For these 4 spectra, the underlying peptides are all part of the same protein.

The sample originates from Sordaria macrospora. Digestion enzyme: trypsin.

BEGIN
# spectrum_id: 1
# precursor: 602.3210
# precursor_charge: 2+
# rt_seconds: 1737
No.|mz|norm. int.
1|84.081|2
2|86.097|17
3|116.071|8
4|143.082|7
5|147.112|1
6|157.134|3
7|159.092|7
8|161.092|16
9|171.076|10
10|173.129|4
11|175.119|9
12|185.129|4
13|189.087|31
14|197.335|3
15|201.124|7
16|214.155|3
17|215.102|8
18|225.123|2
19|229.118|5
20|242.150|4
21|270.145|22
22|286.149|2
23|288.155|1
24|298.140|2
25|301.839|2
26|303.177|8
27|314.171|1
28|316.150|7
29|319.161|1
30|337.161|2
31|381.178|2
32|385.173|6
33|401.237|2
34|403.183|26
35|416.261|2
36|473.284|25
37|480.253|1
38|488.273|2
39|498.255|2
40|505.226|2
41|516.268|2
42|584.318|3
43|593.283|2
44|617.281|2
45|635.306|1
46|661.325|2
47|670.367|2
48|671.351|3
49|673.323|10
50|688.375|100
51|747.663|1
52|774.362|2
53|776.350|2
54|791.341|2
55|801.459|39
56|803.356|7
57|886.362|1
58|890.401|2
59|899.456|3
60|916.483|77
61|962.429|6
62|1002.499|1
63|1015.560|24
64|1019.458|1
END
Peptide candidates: {"STVDISQGIQR": "confident"}
Explained peaks: y1+ = 175.12, y2+ = 303.18, y3+ = 416.26, y4+ = 473.28, y6+ = 688.38, y7+ = 801.46, y7++ = 401.24, y8+ = 916.48, y9+ = 1015.56, b2+ = 189.09, b3+ = 288.16, b4+ = 403.18, b5+ = 516.27, y2-NH3+ = 286.15, y5-NH3+ = 584.32, y6-H2O+ = 670.37, y6-NH3+ = 671.35, y8-NH3+ = 899.46, b2-H2O+ = 171.08, b3-H2O+ = 270.15, b4-H2O+ = 385.17, b5-H2O+ = 498.26, a2+ = 161.09, a5+ = 488.27, internal-TV-CO = 173.13, internal-TV = 201.12, internal-IQ-CO = 214.16, internal-VD = 215.10, internal-DI = 229.12, internal-IQ = 242.15, internal-TVD-H2O = 298.14, internal-TVD = 316.15, Imm-L/I = 86.10
Likely also present: NHGPPGGWVETPAADGDK [z=3] - y1+ = 147.11, y3+ = 319.16, y5+ = 505.23, b7+ = 617.28, y8+ = 774.36, b8+ = 803.36

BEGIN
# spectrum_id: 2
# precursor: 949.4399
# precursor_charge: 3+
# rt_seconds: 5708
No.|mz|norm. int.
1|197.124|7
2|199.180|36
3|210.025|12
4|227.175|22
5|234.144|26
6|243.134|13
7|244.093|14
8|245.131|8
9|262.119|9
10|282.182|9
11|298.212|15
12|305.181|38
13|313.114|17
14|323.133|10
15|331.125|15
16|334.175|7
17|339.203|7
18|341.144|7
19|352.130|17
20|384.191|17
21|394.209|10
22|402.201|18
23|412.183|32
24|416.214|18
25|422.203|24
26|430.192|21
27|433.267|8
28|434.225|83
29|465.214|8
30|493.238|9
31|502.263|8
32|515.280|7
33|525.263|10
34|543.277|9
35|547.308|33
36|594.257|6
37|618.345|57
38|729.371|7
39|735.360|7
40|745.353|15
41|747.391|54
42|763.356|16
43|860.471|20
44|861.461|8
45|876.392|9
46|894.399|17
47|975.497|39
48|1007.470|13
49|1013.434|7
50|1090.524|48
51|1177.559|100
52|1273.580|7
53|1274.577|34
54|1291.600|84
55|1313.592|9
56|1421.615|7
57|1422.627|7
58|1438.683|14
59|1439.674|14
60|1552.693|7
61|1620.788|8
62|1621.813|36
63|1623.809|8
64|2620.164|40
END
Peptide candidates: {"AGDSVLGYMLEGTNFNSDDLEAIEASK": "confident"}
Explained peaks: y2+ = 234.14, y3+ = 305.18, y4+ = 434.23, y5+ = 547.31, y6+ = 618.35, y7+ = 747.39, y8+ = 860.47, y9+ = 975.50, y10+ = 1090.52, y11+ = 1177.56, y12+ = 1291.60, b3+ = 244.09, b4+ = 331.13, b5+ = 430.19, b6+ = 543.28, b8+ = 763.36, b9+ = 894.40, y4-H2O+ = 416.21, y7-H2O+ = 729.37, y12-H2O+ = 1273.58, y12-NH3+ = 1274.58, b4-H2O+ = 313.11, b5-H2O+ = 412.18, b6-H2O+ = 525.26, b8-H2O+ = 745.35, b9-H2O+ = 876.39, a5+ = 402.20, a6+ = 515.28, internal-LE = 243.13, internal-ML = 245.13, internal-NF = 262.12, internal-LGY = 334.18, internal-GYM = 352.13, internal-LGYM = 465.21

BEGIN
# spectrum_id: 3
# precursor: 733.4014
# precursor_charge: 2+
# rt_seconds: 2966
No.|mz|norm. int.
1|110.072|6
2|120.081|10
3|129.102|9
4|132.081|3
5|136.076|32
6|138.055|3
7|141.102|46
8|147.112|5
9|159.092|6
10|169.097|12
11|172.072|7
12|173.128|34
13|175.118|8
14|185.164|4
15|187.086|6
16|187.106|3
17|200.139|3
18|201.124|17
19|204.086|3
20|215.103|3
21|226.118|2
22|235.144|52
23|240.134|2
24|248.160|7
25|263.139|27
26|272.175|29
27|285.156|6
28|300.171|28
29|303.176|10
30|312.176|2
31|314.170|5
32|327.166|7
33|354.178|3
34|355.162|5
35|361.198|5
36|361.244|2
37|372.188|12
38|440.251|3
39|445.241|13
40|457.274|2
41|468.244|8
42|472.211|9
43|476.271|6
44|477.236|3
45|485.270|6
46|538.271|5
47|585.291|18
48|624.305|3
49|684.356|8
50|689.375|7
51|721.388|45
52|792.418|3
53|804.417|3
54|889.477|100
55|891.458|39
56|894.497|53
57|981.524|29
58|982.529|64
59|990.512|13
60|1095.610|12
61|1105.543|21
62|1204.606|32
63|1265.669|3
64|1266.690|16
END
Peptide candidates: {"SIGNISPLVLC(+57.02)HR": "confident"}
Explained peaks: y1+ = 175.12, y2+ = 312.18, y3+ = 472.21, y4+ = 585.29, y5+ = 684.36, y7+ = 894.50, y8+ = 981.52, y11+ = 1265.67, b2+ = 201.12, b4+ = 372.19, b5+ = 485.27, b3-H2O+ = 240.13, b4-H2O+ = 354.18, b4-NH3+ = 355.16, b5-NH3+ = 468.24, a2+ = 173.13, a5+ = 457.27, internal-IGN = 285.16, Imm-H = 110.07
Likely also present: YVVDVSDNVDITK [z=2] - y1+ = 147.11, y2+ = 248.16, b2+ = 263.14, y3+ = 361.24, y4+ = 476.27, b4+ = 477.24, y9+ = 990.51, y11+ = 1204.61

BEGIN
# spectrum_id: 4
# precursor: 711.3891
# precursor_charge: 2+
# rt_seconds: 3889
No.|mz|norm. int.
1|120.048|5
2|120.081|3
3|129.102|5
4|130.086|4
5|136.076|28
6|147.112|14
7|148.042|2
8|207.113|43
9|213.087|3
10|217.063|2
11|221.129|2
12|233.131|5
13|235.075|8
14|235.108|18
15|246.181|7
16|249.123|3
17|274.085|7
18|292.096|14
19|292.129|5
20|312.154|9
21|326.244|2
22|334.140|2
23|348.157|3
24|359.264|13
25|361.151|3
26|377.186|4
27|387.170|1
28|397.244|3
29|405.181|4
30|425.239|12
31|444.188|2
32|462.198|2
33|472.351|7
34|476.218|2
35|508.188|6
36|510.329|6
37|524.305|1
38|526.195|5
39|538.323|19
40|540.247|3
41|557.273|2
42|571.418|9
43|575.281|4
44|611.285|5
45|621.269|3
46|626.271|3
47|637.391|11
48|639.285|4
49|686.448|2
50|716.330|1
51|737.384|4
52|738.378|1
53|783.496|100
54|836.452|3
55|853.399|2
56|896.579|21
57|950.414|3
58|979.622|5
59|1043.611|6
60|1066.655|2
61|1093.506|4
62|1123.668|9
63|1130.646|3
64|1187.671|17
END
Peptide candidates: {"AYGSM(+15.99)IPDVILVK": "confident"}
Explained peaks: y1+ = 147.11, y2+ = 246.18, y3+ = 359.26, y4+ = 472.35, y5+ = 571.42, y6+ = 686.45, y7+ = 783.50, y8+ = 896.58, y9+ = 1043.61, y10+ = 1130.65, y11+ = 1187.67, b2+ = 235.11, b3+ = 292.13, b5+ = 526.20, b6+ = 639.29, y1-H2O+ = 129.10, y1-NH3+ = 130.09, y9-CH4SO+ = 979.62, y10-CH4SO+ = 1066.66, y11-CH4SO+ = 1123.67, b4-H2O+ = 361.15, b5-CH4SO+ = 462.20, b5-H2O+ = 508.19, b6-CH4SO+ = 575.28, b6-H2O+ = 621.27, a2+ = 207.11, a6+ = 611.29, internal-PD = 213.09, internal-SM(+15.99)-H2O = 217.06, internal-SM(+15.99) = 235.08, internal-GSM(+15.99)-H2O = 274.09, internal-GSM(+15.99) = 292.10, internal-PDV = 312.15, internal-VIL = 326.24, internal-SM(+15.99)I = 348.16, internal-GSM(+15.99)I = 405.18, internal-IPDV = 425.24, internal-PDVIL = 538.32, internal-PDVILV = 637.39, Imm-Y = 136.08
Likely also present: VHGM(+15.99)ANVQAEELVEFASGVK [z=3] - b6+ = 626.27, y7+ = 737.38, y8+ = 836.45, b8+ = 853.40

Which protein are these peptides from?
60S ribosomal export protein NMD3 (SMACR_03749, A0A8S8ZFV9).

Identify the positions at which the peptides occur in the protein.
STVDISQGIQR (135-145), SIGNISPLVLCHR (360-372), AGDSVLGYMLEGTNFNSDDLEAIEASK (459-485), AYGSMIPDVILVK (486-498).

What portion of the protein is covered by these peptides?
covered=64; length=607 residues; coverage=11%